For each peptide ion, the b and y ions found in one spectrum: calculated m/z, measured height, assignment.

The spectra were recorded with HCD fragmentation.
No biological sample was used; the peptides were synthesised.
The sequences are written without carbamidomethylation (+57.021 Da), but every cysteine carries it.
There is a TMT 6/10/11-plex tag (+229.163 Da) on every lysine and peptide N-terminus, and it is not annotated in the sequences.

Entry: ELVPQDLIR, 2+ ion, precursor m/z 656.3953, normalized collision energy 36
175.119	420	y1
288.203	40	y2
359.213	370	b1
371.216	10	y6^2
401.287	619	y3
472.297	529	b2
516.314	40	y4
571.365	999	b3
644.373	10	y5
668.418	10	b4
741.425	480	y6
796.477	40	b5
840.494	150	y7
911.504	460	b6
953.578	260	y8
1024.588	130	b7
1137.672	80	b8

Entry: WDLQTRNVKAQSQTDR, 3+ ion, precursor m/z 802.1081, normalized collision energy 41
175.119	999	y1
290.146	50	y2
391.194	30	y3
416.250	120	b1
515.288	40	b6^2
519.252	30	y4
531.276	529	b2
606.284	50	y5
621.843	20	b8^2
644.361	80	b3
688.378	40	y10^2
734.343	40	y6
772.419	90	b4
800.472	30	b9^2
805.380	70	y7
835.991	30	b10^2
873.467	50	b5
900.020	30	b11^2
937.524	170	y14^2
995.037	30	y15^2
1115.603	180	b15^2
1162.638	30	y8
1375.749	20	y10

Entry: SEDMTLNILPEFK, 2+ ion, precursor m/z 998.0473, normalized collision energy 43
317.202	180	b1
376.276	340	y1
446.245	200	b2
523.344	390	y2
561.272	999	b3
652.387	60	y3
692.312	270	b4
749.440	559	y4
793.360	380	b5
862.524	100	y5
906.444	210	b6
1020.487	480	b7
1133.571	110	b8
1246.655	30	b9